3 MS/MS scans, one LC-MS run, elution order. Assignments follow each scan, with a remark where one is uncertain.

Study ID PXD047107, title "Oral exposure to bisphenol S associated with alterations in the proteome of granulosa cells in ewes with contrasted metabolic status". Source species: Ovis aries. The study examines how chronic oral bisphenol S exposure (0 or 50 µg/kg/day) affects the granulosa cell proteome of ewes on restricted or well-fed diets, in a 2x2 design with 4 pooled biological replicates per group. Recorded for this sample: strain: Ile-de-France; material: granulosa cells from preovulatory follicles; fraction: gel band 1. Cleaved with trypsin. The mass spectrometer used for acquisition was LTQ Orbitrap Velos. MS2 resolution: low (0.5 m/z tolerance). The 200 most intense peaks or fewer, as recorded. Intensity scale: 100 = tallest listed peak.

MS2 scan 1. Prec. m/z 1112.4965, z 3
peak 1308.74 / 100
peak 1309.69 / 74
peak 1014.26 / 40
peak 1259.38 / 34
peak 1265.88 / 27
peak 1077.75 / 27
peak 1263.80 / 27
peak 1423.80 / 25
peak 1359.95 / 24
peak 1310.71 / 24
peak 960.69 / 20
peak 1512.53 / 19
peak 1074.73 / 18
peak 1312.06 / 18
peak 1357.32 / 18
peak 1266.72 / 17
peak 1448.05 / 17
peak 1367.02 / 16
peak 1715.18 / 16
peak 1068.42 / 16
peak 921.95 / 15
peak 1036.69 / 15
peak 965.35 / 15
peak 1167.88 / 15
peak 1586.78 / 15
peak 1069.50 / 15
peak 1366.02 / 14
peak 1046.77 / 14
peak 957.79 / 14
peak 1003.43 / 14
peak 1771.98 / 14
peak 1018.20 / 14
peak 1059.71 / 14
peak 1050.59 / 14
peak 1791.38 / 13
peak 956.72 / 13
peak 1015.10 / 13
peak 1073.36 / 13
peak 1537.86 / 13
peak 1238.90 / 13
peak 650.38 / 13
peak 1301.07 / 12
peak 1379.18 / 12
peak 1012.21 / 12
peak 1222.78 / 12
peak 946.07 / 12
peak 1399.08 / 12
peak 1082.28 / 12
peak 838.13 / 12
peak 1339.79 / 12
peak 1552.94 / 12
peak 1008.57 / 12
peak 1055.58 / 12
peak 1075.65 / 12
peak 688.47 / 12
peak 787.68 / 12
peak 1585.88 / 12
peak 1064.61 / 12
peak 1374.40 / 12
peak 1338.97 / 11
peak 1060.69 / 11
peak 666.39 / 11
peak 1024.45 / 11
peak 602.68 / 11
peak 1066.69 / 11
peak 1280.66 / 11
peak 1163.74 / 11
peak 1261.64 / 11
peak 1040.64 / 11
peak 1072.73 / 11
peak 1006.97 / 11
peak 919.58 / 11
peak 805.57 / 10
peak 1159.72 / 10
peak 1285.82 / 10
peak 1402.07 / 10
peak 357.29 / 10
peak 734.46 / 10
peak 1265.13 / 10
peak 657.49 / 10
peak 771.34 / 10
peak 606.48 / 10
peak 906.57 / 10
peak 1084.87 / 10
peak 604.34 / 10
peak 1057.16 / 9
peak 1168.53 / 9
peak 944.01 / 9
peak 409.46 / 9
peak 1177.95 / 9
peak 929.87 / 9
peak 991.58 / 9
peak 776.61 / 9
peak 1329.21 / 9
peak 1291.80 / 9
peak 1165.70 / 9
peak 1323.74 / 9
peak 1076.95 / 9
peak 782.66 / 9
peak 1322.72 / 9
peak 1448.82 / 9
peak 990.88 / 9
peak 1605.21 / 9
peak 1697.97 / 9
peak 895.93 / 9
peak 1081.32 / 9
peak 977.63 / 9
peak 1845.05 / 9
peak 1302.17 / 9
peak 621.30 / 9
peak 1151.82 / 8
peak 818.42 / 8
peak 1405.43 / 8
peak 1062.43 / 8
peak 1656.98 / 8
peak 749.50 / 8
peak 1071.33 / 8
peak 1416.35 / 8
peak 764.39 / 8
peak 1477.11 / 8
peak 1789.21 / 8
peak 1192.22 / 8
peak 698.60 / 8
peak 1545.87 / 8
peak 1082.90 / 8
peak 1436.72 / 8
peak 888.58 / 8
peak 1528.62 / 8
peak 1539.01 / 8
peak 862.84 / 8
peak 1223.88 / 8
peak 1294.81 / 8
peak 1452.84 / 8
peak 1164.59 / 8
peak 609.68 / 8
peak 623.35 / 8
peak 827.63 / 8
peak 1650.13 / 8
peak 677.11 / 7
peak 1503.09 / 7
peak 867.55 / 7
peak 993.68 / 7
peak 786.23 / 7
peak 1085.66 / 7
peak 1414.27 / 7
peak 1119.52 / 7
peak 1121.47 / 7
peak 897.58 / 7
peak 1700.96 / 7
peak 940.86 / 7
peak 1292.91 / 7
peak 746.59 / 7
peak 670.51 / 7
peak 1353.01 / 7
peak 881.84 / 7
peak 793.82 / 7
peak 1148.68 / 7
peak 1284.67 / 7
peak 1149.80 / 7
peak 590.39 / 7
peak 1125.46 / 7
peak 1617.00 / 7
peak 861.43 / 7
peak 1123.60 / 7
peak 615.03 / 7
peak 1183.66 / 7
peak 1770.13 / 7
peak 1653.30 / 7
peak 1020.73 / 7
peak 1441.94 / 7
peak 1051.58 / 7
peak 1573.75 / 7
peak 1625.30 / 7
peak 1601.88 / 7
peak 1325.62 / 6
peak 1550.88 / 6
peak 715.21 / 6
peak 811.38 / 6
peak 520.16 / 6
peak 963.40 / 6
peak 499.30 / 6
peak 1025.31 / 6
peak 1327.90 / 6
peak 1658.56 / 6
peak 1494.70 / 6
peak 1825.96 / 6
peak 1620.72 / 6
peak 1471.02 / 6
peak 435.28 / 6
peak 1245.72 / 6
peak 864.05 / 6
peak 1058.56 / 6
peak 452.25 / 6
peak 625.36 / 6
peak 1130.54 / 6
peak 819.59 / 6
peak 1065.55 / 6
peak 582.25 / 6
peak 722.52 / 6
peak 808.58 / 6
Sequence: LAKEYEATLEDC[Carbamidomethyl]C[Carbamidomethyl]AKEDPHAC[Carbamidomethyl]YATVFDK with an M+1 precursor, 90%
Explained intensity: 20%
Bond coverage: 10 of 27
What each peak is: 409.46: y3, 734.46: b6, 805.57: b7, 888.58: b8-H2O, 906.57: b8, 956.72: y16(2+) or b16(2+), 1014.26: b17(2+), 1036.69: y17(2+), 1074.73: y9, 1075.65: y9 M+1, 1148.68: b10, 1245.72: b11-H2O, 1263.80: b11, 1265.88: y21(2+), 1308.74: y11, 1309.69: y11 M+1, 1414.27: b24(2+), 1423.80: y12 or b12, 1552.94: y13

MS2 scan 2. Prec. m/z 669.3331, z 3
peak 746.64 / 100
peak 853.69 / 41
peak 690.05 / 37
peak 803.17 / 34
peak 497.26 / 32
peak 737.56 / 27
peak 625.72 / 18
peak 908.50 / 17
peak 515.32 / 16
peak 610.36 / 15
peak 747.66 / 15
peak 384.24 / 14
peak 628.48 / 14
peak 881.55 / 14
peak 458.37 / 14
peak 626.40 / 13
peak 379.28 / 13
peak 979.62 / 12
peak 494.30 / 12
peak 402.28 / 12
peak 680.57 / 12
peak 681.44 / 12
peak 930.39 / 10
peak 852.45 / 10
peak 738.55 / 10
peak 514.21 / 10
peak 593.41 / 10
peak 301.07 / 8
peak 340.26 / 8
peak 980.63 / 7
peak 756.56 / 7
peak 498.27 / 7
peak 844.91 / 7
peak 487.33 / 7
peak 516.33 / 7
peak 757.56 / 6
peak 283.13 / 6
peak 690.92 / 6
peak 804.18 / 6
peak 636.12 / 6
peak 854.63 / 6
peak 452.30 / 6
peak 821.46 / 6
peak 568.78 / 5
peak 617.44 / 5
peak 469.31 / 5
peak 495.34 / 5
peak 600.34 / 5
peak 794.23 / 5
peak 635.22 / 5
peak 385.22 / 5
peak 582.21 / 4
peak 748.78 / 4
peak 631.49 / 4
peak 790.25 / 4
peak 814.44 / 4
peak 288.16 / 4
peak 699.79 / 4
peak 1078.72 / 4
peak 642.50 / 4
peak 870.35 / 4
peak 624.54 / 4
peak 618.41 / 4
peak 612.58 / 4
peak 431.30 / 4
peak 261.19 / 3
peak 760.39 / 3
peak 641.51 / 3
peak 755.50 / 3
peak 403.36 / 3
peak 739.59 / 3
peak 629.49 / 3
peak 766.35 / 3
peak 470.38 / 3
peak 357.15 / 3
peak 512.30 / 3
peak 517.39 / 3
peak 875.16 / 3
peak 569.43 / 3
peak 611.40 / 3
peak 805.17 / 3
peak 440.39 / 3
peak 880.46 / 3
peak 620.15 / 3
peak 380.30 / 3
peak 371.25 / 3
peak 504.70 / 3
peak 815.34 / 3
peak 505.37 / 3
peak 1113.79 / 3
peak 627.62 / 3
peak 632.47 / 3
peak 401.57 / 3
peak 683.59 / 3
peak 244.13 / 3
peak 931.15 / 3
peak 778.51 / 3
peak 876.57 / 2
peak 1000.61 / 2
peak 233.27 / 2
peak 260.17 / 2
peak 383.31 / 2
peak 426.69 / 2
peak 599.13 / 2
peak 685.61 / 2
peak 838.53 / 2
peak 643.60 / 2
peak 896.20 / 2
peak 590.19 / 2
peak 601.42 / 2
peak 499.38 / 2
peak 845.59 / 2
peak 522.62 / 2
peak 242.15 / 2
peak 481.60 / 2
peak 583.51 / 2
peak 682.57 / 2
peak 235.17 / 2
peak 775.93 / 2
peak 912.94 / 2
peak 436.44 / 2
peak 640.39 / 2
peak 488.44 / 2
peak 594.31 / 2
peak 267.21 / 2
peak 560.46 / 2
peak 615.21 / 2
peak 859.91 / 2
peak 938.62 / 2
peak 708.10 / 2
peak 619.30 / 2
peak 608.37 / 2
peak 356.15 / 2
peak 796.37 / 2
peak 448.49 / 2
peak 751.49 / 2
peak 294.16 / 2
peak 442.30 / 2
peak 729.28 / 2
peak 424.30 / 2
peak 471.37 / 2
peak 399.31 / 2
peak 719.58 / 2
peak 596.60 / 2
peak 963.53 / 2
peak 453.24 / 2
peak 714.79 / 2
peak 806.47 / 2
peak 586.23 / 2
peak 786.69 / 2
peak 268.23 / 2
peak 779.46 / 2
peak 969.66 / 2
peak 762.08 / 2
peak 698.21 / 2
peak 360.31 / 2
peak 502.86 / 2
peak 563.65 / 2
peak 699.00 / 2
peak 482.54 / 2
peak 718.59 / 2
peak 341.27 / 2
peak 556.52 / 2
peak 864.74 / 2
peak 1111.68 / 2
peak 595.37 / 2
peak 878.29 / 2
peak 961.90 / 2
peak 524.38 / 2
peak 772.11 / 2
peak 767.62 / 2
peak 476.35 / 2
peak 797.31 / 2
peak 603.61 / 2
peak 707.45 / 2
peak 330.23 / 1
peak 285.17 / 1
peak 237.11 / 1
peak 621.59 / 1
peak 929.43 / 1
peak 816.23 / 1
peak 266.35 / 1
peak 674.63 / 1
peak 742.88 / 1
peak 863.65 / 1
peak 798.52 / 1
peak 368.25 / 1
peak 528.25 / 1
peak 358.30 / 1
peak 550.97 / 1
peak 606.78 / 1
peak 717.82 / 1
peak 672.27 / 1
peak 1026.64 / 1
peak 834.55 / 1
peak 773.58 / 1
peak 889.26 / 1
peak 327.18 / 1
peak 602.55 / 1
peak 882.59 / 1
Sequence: not identified

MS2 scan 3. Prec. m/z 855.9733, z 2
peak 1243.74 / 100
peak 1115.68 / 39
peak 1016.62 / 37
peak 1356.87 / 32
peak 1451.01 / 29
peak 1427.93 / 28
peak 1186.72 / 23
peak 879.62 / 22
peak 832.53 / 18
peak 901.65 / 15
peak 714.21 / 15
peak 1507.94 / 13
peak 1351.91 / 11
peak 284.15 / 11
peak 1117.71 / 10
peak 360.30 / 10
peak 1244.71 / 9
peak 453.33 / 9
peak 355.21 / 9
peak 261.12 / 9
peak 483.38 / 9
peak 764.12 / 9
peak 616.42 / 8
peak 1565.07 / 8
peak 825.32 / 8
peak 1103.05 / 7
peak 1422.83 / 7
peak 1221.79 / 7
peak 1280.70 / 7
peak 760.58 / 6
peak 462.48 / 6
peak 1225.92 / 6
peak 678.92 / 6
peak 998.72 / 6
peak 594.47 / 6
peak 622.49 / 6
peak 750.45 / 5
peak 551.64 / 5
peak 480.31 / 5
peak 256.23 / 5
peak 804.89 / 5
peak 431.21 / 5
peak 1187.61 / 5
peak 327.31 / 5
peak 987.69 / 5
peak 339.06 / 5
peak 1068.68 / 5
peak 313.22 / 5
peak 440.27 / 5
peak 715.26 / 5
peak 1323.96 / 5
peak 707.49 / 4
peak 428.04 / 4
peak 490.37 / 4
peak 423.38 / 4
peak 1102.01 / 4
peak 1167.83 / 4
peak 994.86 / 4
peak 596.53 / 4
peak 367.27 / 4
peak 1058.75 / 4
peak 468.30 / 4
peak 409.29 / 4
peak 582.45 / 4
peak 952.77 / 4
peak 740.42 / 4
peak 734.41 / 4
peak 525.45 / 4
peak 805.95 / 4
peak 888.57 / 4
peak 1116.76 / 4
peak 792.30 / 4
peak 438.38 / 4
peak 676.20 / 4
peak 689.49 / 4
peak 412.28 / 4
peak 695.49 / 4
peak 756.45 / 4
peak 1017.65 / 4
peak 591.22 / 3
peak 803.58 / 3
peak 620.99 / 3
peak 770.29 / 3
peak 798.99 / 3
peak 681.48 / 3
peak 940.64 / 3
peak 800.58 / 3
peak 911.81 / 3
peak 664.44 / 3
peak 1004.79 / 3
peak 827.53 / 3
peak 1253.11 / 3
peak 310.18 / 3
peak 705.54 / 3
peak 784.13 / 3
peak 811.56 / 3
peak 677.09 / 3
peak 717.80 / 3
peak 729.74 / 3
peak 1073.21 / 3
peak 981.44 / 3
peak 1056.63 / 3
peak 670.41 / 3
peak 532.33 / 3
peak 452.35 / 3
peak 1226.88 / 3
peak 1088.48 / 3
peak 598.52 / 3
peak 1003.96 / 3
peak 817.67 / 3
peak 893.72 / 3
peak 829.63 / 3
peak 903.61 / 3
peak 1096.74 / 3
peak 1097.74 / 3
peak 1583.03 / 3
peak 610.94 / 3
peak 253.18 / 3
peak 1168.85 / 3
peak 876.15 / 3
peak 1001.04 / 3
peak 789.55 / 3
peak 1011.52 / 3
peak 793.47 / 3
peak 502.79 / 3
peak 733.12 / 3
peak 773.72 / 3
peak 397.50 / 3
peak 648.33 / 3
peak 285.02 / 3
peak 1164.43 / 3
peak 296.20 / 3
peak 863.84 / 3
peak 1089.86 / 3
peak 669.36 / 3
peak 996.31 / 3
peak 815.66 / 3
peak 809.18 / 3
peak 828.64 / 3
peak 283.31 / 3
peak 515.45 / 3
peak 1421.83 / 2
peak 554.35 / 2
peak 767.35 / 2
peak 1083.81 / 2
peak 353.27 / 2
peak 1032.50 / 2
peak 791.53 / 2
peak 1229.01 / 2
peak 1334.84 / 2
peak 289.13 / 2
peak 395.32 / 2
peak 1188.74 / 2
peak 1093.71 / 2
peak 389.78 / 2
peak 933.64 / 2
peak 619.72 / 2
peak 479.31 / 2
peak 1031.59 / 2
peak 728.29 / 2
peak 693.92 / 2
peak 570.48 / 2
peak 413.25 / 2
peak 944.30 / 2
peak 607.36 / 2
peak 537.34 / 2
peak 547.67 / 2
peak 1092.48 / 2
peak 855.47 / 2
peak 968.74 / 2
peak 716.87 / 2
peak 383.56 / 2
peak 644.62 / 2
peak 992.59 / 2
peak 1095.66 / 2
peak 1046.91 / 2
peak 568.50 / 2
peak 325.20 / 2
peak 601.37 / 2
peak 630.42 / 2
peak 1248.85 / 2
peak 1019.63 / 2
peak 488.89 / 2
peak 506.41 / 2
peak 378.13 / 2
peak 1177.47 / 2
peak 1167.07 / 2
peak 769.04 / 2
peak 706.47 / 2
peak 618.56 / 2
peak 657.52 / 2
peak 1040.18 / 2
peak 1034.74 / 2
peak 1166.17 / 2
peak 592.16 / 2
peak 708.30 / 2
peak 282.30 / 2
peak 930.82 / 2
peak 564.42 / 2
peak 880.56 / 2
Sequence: ALVALGAVDTALYAVGGK with a sodium ion in place of a proton (+21.982 Da); the site is not settled, 90%
What each peak is: 261.12: y3, 284.15: b3, 327.31: a4, 355.21: b4, 360.30: y4, 525.45: b6, 568.50: a7, 594.47: y6, 596.53: b7, 695.49: b8, 707.49: y7, 708.30: y7 M+1, 760.58: y8-H2O, 764.12: y16(2+), 832.53: b9, 879.62: y9, 880.56: y9 M+1, 933.64: b10, 1016.62: y10, 1017.65: y10 M+1, 1115.68: y11, 1116.76: y11 M+1, 1117.71: b12, 1186.72: y12, 1187.61: y12 M+1, 1243.74: y13, 1244.71: y13 M+1, 1280.70: b13, 1351.91: b14, 1356.87: y14, 1427.93: y15, 1451.01: b15, 1507.94: b16